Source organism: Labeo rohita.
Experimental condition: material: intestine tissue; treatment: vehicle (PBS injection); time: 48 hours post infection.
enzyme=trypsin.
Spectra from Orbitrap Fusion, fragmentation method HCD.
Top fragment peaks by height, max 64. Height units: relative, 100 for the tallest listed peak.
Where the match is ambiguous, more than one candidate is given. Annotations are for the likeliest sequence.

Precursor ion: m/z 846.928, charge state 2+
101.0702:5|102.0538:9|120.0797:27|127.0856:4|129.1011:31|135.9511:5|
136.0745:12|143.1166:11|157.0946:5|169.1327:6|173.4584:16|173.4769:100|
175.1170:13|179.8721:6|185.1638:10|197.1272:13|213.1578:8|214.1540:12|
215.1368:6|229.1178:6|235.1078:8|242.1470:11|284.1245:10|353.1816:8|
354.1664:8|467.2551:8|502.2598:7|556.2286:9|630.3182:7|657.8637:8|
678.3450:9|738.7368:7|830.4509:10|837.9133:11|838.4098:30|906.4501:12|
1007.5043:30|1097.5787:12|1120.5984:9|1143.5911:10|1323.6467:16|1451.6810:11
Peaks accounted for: 175.1170 = y1, 678.3450 = y5, 906.4501 = y7, 1007.5043 = y8, 1120.5984 = y9, 1451.6810 = y12, 242.1470 = b2, 353.1816 = b3-H2O, 354.1664 = b3-NH3, 101.0702 = a1, 214.1540 = a2, 837.9133 = prec-H2O 2+, 838.4098 = prec-NH3 2+, 102.0538 = immonium E, 120.0797 = immonium F
Candidates, best first: {"QLESDITDINEIFR": "high, 90%"}
Chemical formula: C73H117N19O27
Monoisotopic mass: 1691.8366 Da
Matched intensity: 37%
Cleavages seen: 6 of 13
Order taken from the database: Q1-L2, E3-D5, D8-I9, N10-F13